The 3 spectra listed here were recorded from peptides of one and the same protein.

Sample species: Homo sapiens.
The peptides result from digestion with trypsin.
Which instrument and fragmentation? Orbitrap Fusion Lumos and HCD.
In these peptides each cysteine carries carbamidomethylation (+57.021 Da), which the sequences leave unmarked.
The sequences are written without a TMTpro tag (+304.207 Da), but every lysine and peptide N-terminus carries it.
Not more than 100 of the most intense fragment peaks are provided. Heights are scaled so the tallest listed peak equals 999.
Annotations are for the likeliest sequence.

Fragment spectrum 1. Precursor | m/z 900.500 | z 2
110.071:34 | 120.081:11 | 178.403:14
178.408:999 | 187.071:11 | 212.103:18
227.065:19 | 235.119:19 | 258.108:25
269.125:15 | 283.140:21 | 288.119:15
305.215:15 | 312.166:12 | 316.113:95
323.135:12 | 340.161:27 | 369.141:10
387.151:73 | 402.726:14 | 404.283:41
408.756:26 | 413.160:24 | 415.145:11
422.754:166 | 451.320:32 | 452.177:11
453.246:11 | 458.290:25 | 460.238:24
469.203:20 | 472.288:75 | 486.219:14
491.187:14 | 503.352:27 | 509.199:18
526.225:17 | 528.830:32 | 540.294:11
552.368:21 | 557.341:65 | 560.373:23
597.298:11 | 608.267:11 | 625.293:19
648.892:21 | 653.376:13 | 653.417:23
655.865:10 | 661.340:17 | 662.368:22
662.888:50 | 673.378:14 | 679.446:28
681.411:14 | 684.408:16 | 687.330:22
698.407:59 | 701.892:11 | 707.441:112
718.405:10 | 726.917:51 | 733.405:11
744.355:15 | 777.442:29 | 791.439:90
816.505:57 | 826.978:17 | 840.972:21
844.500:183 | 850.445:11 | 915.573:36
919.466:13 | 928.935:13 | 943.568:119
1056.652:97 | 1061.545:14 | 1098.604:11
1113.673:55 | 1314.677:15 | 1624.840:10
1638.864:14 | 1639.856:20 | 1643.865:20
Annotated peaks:
* 110.071 = imm H
* 120.081 = imm F
* 258.108 = int(AGE)
* 269.125 = int(GPN)
* 283.140 = int(PNA)
* 305.215 = tag ion
* 340.161 = int(GPNA)
* 404.283 = b1
* 469.203 = int(PNAGE)
* 503.352 = b2
* 528.830 = b7^2
* 557.341 = b8^2
* 560.373 = b3
* 662.888 = b10^2
* 679.446 = a4
* 687.330 = y7
* 698.407 = b11^2
* 707.441 = b4
* 718.405 = b12-NH3^2
* 726.917 = b12^2
* 744.355 = y8
* 791.439 = b13^2
* 816.505 = a5
* 840.972 = b14^2
* 844.500 = b5
* 915.573 = a6
* 943.568 = b6
* 1056.652 = b7
* 1113.673 = b8
Proposed sequence: VVGFHVLGPNAGEVT (confident)

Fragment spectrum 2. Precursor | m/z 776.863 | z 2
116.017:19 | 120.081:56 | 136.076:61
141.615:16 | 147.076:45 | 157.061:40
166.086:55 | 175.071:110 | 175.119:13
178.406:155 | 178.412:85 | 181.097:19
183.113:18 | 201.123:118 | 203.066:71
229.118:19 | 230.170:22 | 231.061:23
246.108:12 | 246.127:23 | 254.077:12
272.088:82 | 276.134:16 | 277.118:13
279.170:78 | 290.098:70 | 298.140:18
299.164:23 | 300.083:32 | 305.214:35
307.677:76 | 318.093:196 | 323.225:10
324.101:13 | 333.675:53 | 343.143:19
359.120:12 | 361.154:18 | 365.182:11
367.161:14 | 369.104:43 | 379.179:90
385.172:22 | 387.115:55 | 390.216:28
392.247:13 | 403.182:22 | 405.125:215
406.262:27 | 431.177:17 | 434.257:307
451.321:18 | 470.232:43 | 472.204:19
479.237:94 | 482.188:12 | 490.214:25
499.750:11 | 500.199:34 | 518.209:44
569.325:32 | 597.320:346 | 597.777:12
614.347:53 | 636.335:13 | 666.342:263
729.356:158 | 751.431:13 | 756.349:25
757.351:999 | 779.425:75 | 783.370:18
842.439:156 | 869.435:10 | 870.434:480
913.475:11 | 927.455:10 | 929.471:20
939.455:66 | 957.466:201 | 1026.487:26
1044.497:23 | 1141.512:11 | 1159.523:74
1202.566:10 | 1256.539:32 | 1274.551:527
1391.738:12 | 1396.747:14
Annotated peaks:
* 120.081 = imm F
* 136.076 = imm Y
* 147.076 = int(SS-CO)
* 157.061 = int(SS-H2O)
* 166.086 = y1
* 175.071 = int(SS)
* 183.113 = int(IS-H2O)
* 201.123 = int(IS)
* 203.066 = int(SD)
* 229.118 = int(DL)
* 231.061 = int(DD)
* 272.088 = int(SSD-H2O)
* 279.170 = y2
* 290.098 = int(SSD)
* 300.083 = int(SDD-H2O)
* 305.214 = tag ion
* 318.093 = int(SDD)
* 324.101 = int(YC)
* 343.143 = int(CIS-H2O)
* 361.154 = int(CIS)
* 403.182 = int(ISSD)
* 405.125 = int(SSDD)
* 406.262 = a1
* 431.177 = int(SDDL)
* 434.257 = b1
* 569.325 = a2
* 597.320 = b2
* 729.356 = a3
* 757.351 = b3
* 842.439 = a4
* 870.434 = b4
* 929.471 = a5
* 939.455 = b5-H2O
* 957.466 = b5
* 1026.487 = b6-H2O
* 1044.497 = b6
* 1141.512 = b7-H2O
* 1159.523 = b7
* 1256.539 = b8-H2O
* 1274.551 = b8
Proposed sequence: EYCISSDDLF (confident)

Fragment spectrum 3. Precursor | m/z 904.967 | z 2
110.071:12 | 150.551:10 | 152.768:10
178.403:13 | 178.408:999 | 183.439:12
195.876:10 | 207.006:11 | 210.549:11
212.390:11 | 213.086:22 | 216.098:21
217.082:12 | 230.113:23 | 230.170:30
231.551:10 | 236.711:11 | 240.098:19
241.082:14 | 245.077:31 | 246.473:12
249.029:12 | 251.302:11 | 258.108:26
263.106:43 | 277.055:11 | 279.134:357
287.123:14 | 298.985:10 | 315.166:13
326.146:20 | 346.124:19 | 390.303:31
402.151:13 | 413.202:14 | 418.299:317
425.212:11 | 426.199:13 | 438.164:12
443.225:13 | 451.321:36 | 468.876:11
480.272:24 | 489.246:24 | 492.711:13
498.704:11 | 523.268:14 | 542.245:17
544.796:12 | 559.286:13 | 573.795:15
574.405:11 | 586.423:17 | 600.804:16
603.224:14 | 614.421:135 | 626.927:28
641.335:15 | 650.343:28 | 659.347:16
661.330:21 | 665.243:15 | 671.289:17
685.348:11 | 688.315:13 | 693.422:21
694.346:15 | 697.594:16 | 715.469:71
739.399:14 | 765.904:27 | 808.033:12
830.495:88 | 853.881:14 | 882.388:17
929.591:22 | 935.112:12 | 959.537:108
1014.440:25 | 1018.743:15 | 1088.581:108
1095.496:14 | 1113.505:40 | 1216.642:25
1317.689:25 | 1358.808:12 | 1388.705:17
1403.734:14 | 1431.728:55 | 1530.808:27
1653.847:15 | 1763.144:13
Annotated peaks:
* 279.134 = y2
* 315.166 = int(TNV)
* 346.124 = int(TDE)
* 390.303 = a1
* 413.202 = int(PVTD)
* 418.299 = b1
* 443.225 = int(QTNV)
* 542.245 = int(PVTDE)
* 586.423 = a3
* 614.421 = b3
* 671.289 = int(PVTDEE)
* 715.469 = b4
* 830.495 = b5
* 959.537 = b6
* 1088.581 = b7
* 1216.642 = b8
* 1317.689 = b9
* 1403.734 = a10
* 1431.728 = b10
* 1530.808 = b11
Proposed sequence: IPVTDEEQTNVPY (confident)

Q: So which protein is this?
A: Thioredoxin reductase 1, cytoplasmic (TXNRD1, Q16881).

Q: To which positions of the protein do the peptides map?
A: EYCISSDDLF (325-334), IPVTDEEQTNVPY (466-478), VVGFHVLGPNAGEVT (585-599).

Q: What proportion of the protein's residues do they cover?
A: Covered residues: 38/649 (6%).